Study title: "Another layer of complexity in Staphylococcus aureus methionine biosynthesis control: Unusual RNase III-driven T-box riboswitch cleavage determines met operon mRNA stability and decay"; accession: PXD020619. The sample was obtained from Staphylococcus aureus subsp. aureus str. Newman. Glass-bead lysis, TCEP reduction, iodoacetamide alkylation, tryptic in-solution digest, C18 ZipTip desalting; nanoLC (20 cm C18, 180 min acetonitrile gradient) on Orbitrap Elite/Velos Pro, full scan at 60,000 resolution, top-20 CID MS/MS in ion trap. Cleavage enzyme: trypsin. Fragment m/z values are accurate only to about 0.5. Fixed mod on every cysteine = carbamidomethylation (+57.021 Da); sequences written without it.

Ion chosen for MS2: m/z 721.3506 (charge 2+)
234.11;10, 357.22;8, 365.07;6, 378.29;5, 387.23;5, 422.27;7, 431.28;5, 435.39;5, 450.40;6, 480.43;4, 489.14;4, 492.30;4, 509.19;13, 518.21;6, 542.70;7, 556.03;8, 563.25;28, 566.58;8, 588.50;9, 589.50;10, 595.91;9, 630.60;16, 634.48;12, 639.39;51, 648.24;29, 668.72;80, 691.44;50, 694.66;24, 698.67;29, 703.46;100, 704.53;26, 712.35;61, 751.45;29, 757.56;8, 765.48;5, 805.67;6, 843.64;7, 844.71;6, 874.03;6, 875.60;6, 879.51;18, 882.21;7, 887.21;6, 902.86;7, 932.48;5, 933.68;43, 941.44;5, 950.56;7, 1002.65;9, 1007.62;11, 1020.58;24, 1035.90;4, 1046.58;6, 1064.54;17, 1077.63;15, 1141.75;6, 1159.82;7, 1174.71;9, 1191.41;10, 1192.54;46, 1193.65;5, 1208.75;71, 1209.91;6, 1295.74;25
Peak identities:
234.11 y2
365.07 y3
378.29 b3
422.27 y4
435.39 b4
509.19 y5
563.25 b6
691.44 b7
694.66 y7
712.35 p-18^2
751.45 y8
805.67 b9
879.51 y9
932.48 y10-18
933.68 b10
950.56 y10
1002.65 b11-18
1007.62 y11
1020.58 b11
1046.58 y12-18
1064.54 y12
1077.63 b12
1174.71 y13-18
1192.54 y13
1193.65 y13 13C
1208.75 b13
1209.91 b13 13C
1295.74 b14
Sequence: LK[Label:13C(6)15N(2)]QGGAQGGQSGMSQ
Probability: 0.99
Modifications: a heavy SILAC label on K2
Formula: C50[13C]6H96N18[15N]2O22S
Theoretical neutral mass: 1440.6871 Da
Precursor mass error: -0.3 ppm
Share of listed intensity explained: 52%
Backbone bonds with an ion: 13 of 14
From protein: Foldase protein PrsA (prsA, A6QI23)
Measured neutral mass: 1440.687 Da